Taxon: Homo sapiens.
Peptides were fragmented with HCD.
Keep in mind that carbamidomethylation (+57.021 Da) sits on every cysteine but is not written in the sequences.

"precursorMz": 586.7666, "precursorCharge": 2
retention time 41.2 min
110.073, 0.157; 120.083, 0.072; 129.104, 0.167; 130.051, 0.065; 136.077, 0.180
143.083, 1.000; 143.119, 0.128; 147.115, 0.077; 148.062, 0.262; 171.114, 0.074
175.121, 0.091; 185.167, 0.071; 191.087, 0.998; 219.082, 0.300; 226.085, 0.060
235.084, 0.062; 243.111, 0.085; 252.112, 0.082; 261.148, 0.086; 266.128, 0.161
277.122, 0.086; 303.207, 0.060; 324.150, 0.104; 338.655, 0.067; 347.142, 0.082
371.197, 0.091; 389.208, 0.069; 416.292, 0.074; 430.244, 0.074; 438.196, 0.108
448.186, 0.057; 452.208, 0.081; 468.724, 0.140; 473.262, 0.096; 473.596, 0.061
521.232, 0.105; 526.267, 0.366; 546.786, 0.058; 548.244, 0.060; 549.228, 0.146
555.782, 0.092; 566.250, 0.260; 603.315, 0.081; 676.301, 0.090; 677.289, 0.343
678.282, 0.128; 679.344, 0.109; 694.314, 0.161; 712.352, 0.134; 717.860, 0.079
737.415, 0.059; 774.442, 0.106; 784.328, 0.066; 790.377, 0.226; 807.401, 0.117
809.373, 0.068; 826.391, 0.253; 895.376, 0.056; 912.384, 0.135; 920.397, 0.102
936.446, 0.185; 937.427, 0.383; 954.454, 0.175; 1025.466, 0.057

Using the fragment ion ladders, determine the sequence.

The precursor ion at m/z 586.7666 carries charge 2+, so its neutral mass is 1171.519 Da.

y series from the C-terminal end, starting value H2O + H+ (19.018):
y1 148.062: +129.044 = E
y2 261.148: +113.086 = L/I
y3 389.208: +128.060 = Q
y4 526.267: +137.059 = H
y5 712.352: +186.085 = W
y6 826.391: +114.039 = N
y7 954.454: +128.063 = Q
End of the y ladder to MH+: 218.07 = a gap (could be A + M(+15.99), or M + S, in either order)

Start at 1.007 (a proton) and follow the b series from the N-terminus:
b2 219.082: +218.075 = a gap (could be A + M(+15.99), or M + S, in either order)
b3 347.142: +128.060 = Q
b? 784.328: +437.186 = a gap, left open
b? 912.384: +128.056 = Q
b? 1025.466: +113.082 = L/I
Step from the last b ion to MH+ less water: 129.05 = E

Sequence with mass gaps: {218.075}QNWHQLE. L is written for L/I.

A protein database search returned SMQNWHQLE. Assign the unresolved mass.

218.075 Da is SM, whose residues add up to 218.073.
Total: 1171.508 Da calculated, 1171.519 Da from the precursor.

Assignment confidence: very high, 99%
Annotated peaks:
191.087	a2
937.427	y7-17
526.267	y4
219.082	b2
148.062	y1
566.250	QNWH internal
826.391	y6
936.446	y7-18
954.454	y7
266.128	HQ internal
110.073	immonium H
468.724	y7-18^2
912.384	b7
712.352	y5
438.196	NWH internal
324.150	WH internal
371.197	y3-18
261.148	y2
243.111	QN internal
347.142	b3
452.208	WHQ internal
389.208	y3
809.373	y6-17
784.328	b6
130.051	y1-18
448.186	b7-17^2
1025.466	b8